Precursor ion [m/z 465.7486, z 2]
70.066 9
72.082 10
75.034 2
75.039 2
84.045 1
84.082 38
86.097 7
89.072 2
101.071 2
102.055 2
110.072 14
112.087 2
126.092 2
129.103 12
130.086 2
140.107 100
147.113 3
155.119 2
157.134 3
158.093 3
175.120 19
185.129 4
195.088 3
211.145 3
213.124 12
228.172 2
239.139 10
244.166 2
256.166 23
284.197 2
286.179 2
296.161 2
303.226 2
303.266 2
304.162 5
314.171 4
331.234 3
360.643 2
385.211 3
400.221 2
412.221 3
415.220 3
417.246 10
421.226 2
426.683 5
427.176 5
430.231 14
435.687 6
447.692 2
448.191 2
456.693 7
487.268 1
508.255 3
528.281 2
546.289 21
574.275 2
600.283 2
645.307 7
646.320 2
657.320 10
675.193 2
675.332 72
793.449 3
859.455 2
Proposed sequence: AK(prop)EELER (highly likely, 90%)
PTMs: propionylation on K2
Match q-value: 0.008
Residues the ladder does not order: none
Fragment matches: 175.120 y1; 304.162 y2; 417.246 y3; 546.289 y4; 675.332 y5; 859.455 y6; 430.231 y6^2+; 256.166 b2; 385.211 b3; 314.171 b5^2+; 158.093 y1-NH3; 400.221 y3-NH3; 528.281 y4-H2O; 657.320 y5-H2O; 421.226 y6-H2O^2+; 239.139 b2-NH3; 228.172 a2; 84.045 imm E-H2O; 86.097 imm L/I; 102.055 imm E; 112.087 imm R-NH3

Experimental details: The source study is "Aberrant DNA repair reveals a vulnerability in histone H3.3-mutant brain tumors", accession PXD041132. The material is from Homo sapiens. The study asks how pediatric glioma histone H3.3 mutations (K27M, G34R, G34V) affect histone modifications alongside aberrant DNA repair. U2OS cells expressing SNAP-tagged wild-type or mutant H3.3 were extracted, and histone bands were profiled for post-translational modifications by label-free LC-MS/MS, with solvent blanks included. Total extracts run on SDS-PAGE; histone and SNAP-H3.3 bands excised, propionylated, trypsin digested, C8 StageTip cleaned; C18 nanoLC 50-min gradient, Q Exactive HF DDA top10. Sample conditions: strain: U2OS; material: cells (histone gel bands from total extract). Digested with trypsin. For these measurements the instrument was Q Exactive HF and fragmentation was done by HCD.